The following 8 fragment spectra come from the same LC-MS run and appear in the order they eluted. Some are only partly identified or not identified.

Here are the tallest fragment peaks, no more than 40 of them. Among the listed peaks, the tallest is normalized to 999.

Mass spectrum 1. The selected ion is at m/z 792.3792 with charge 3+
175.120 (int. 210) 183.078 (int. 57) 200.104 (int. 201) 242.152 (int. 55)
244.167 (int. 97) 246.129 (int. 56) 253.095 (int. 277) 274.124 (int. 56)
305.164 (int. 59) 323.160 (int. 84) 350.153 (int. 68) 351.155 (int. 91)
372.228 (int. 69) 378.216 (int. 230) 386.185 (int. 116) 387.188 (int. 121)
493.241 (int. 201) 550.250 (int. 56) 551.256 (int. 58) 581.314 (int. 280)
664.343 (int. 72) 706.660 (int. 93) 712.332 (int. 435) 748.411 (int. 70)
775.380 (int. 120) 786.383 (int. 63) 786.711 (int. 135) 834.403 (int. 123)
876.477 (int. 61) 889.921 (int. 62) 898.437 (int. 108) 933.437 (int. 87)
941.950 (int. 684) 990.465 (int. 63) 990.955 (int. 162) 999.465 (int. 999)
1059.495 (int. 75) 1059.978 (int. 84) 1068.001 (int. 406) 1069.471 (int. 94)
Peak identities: y(1) 175.12; int(HD) 253.10; y(2)-17 305.16; b(3) 378.22; b(4) 493.24; b(9)^2 550.25; y(9)^2 581.31; y(17)^3 712.33; y(6) 748.41; precursor-18^3 786.38; precursor-17^3 786.71; y(13)^2 834.40; y(7) 876.48; y(14)-17^2 889.92; y(14)^2 898.44; y(15)-17^2 933.44; y(15)^2 941.95; y(16)-18^2 990.47; y(16)-17^2 990.96; y(16)^2 999.47; y(17)^2 1068.00
Peptide candidates:
#1 (fo)-VIHDSQNNYDREQQQGLFR [probable]
Calculated mass: 2374.1050 Da

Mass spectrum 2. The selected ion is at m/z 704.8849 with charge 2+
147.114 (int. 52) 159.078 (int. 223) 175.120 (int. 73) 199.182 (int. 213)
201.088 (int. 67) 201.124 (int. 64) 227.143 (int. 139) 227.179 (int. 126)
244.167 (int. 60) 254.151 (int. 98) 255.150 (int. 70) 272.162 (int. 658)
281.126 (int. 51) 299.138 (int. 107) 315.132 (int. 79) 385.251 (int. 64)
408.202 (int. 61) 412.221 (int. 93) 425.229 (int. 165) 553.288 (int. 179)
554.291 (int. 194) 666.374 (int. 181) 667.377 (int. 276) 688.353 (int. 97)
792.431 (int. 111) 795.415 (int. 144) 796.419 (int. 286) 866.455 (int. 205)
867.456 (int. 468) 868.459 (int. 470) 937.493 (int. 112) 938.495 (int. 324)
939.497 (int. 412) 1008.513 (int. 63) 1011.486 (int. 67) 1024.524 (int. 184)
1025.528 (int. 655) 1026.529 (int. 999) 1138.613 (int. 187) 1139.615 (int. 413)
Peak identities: b(2) 159.08; y(1) 175.12; a(3) 244.17; b(3)-18 254.15; y(2)-17 255.15; b(3) 272.16; b(4) 385.25; y(3)-17 408.20; y(3) 425.23; y(4) 553.29; y(5) 666.37; y(6) 795.42; y(7) 866.46; y(8) 937.49; y(9) 1024.52
Peptide candidates:
#1 SAILSAAELQH(ox)PR [likely]
#2 SAILSAAELQHP(ox)R [unlikely]
The site of the modification is ambiguous.

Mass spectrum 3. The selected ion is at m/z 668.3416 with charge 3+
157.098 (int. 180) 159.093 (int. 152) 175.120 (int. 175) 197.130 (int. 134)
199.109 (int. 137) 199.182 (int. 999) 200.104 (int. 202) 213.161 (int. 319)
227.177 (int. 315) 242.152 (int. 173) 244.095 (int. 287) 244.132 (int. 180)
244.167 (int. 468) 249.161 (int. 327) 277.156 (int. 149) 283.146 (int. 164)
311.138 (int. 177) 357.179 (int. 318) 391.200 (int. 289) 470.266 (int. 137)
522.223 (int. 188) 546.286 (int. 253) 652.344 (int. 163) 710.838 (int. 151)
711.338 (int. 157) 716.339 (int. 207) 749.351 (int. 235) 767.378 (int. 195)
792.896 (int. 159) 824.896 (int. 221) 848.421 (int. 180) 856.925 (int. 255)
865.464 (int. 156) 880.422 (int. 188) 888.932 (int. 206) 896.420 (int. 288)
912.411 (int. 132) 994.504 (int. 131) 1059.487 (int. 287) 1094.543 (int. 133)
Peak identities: none made
Peptide candidates: no peptide assigned

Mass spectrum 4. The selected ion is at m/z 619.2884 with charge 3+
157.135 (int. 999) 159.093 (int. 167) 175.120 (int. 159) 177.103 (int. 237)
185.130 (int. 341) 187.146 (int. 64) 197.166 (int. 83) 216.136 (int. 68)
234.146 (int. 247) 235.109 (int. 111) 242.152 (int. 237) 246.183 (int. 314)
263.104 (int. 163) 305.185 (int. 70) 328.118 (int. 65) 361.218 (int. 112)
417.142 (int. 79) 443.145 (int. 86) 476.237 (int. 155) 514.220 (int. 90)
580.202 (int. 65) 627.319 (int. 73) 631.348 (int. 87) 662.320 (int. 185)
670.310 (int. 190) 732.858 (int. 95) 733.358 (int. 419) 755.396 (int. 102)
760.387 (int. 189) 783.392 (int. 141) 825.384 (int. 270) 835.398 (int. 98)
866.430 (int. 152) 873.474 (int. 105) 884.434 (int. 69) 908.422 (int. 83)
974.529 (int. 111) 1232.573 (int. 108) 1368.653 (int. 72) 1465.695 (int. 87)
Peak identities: immonium W 159.09; y(2) 246.18; int(WDD) 417.14; y(4) 476.24; y(5) 662.32; b(6) 670.31; a(7) 755.40; b(7) 783.39; y(6) 825.38; b(8)-18 866.43; b(8) 884.43; y(7)-64 908.42
Peptide candidates:
#1 KITD(-h2o)DDLTM(ox)YWDDVK [unlikely]
#2 KITDD(-h2o)DLTM(ox)YWDDVK [unlikely]
#3 KITDDD(-h2o)LTM(ox)YWDDVK [unlikely]
#4 KIT(-h2o)DDDLTM(ox)YWDDVK [unlikely]
The site of the modification is ambiguous.

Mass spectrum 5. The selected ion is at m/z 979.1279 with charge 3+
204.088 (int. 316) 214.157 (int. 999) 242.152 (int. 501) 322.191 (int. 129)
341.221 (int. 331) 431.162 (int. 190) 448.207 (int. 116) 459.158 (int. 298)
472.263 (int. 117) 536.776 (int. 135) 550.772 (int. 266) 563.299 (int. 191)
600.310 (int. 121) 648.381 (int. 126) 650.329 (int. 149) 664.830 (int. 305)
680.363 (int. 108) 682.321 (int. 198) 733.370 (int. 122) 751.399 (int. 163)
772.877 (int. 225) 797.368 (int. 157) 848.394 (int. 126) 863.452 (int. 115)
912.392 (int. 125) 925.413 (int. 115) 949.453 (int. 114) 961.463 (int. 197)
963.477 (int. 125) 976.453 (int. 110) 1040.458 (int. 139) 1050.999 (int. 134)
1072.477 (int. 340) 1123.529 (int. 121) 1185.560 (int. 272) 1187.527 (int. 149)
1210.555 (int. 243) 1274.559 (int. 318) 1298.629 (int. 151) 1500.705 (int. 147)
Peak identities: a(2) 214.16; b(2) 242.15; b(3) 341.22; b(4) 472.26; b(10)^2 550.77; y(4) 563.30; b(11)^2 600.31; y(5) 650.33; b(12)^2 664.83; b(6) 680.36; y(6)-64 733.37; b(7) 751.40; b(14)-18^2 772.88; y(6) 797.37; y(7)-64 848.39; y(7) 912.39; b(9) 963.48; y(8)-64 976.45; y(8) 1040.46; y(9)-64 1123.53; y(9) 1187.53; y(10)-64 1210.56; y(10) 1274.56
Peptide candidates:
#1 (cam)-AIVMAHAPDHVEFSVSFQDM(ox)SPQYR [likely]

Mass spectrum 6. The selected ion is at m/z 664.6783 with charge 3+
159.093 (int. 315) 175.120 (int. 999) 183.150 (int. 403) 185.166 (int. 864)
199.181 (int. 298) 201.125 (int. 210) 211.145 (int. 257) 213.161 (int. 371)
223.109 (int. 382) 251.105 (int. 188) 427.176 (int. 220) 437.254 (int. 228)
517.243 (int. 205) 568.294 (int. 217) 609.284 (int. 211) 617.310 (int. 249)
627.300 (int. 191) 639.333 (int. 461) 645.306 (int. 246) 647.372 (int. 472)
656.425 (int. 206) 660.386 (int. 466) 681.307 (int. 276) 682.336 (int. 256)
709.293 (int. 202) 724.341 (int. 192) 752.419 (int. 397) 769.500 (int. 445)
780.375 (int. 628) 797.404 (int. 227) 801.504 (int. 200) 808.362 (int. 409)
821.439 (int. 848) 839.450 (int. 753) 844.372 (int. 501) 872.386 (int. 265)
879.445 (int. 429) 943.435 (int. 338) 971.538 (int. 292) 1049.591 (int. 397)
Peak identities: y(1) 175.12; int(PI-28) 183.15; a(2) 185.17; int(LS) 201.13; int(PI) 211.15; b(2) 213.16; int(SMHA) 427.18; y(3) 437.25; y(4)-17 517.24; b(5) 568.29; y(5)-64 617.31; b(6) 639.33; y(5) 681.31; b(7) 752.42; y(6)-64 780.38; b(8)-18 821.44; b(8) 839.45; y(6) 844.37; y(7)-64 879.45; y(7) 943.44; b(10) 1049.59
Peptide candidates:
#1 IVSMHALSPIVYM(ox)N(-nh3)YVR [likely]

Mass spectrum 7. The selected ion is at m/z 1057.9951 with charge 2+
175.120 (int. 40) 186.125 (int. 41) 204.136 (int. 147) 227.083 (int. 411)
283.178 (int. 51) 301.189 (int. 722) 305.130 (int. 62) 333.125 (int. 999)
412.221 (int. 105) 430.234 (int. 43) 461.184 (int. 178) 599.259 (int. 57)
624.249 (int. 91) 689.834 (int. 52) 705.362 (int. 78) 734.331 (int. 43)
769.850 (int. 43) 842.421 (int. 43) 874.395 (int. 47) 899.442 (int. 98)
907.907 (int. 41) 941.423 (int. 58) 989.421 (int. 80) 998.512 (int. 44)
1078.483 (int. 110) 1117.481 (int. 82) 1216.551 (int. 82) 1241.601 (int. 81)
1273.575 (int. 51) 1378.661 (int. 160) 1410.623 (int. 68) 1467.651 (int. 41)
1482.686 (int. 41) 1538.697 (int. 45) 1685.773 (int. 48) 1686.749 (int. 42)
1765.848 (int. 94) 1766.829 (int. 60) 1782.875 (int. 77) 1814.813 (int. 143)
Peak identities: none made
Peptide candidates: unknown

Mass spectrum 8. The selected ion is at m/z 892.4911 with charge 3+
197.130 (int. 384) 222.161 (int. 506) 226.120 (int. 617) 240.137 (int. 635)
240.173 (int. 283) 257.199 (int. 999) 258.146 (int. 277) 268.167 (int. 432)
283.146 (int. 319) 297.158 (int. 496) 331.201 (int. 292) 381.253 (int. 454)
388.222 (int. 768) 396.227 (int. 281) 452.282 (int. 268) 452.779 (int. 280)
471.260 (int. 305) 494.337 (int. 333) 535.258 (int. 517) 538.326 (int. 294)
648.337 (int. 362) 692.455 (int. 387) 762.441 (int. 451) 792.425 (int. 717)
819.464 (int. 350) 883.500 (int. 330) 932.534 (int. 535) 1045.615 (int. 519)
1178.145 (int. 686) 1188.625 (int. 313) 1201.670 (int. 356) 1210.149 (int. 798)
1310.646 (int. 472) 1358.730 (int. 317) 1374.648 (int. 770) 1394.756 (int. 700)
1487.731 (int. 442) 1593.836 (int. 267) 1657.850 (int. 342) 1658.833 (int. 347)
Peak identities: int(LGS-18) 240.14; b(2)-17 240.17; b(2) 257.20; int(LGS) 258.15; int(PVA) 268.17; y(3) 331.20; int(PVAL) 381.25; y(4) 388.22; y(5)-64 471.26; int(PVALL) 494.34; y(5) 535.26; b(10)^2 538.33; y(6) 648.34; y(23)-64^2 1178.15; y(23)^2 1210.15; y(13)-64 1310.65; y(13) 1374.65; y(14) 1487.73; y(16)-64 1593.84; y(16) 1657.85
Peptide candidates:
#1 KKPVALLMHGLLGSAD(-h2o)DWLLM(ox)GPSK [unlikely]
#2 KKPVALLMHGLLGSADD(-h2o)WLLM(ox)GPSK [unlikely]
#3 KKPVALLMHGLLGS(-h2o)ADDWLLM(ox)GPSK [unlikely]
The site of the modification is ambiguous.

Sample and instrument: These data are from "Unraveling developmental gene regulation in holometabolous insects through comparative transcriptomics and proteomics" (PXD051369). Species of origin: Bombyx mori. The peptides result from digestion with trypsin. Mass spectrometer: Orbitrap Exploris 480. Fragmentation method: HCD.